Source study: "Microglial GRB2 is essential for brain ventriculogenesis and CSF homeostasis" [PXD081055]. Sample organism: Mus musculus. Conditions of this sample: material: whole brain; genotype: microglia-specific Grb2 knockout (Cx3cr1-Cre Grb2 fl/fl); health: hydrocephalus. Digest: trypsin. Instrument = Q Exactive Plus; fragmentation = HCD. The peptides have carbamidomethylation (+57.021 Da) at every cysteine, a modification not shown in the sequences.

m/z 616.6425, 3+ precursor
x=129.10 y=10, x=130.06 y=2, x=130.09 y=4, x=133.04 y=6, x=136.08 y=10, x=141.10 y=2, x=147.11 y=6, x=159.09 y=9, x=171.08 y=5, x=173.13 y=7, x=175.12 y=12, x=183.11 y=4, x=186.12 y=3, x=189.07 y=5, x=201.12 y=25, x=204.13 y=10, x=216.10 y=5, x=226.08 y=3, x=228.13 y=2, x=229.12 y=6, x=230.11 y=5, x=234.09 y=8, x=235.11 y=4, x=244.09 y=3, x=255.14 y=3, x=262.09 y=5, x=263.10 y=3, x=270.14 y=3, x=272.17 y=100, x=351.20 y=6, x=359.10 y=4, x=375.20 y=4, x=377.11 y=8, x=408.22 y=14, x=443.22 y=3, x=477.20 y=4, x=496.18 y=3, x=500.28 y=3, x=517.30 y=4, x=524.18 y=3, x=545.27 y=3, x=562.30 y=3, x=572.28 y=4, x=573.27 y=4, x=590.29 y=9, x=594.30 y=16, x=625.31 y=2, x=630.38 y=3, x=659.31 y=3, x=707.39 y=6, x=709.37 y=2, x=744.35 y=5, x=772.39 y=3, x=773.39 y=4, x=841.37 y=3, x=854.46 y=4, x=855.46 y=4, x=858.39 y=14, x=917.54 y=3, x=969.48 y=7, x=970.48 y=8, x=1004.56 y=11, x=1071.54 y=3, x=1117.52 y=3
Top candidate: ISQNFLSSINEDIDPR [secure, 99%]
Theoretical neutral mass: 1846.9061 Da; Error: -0.2 ppm; Explained intensity: 50%; Backbone bonds with an ion: 8 of 15; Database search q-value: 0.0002; Source protein: Active breakpoint cluster region-related protein (Abr, Q5SSL4); Protein positions: 273-288; Organism: Mus musculus; Observed mass: 1846.906 Da; Order not fixed by the main ion series: I1-S2, Q3-N4, L6-I9, E11-D12, I13-D14
Labelled peaks: 173.13 [a2], 175.12 [y1], 183.11 [b2-H2O], 201.12 [b2], 216.10 [SQ internal], 226.08 [NE-H2O internal], 228.13 [IN internal], 229.12 [DI internal], 244.09 [NE internal], 255.14 [y2-NH3], 272.17 [y2], 375.20 [NFL internal], 443.22 [b4], 477.20 [SQNF internal], 500.28 [y4], 562.30 [a5], 572.28 [b5-H2O], 590.29 [b5], 744.35 [y6], 772.39 [b7-H2O], 773.39 [b7-NH3], 858.39 [y7]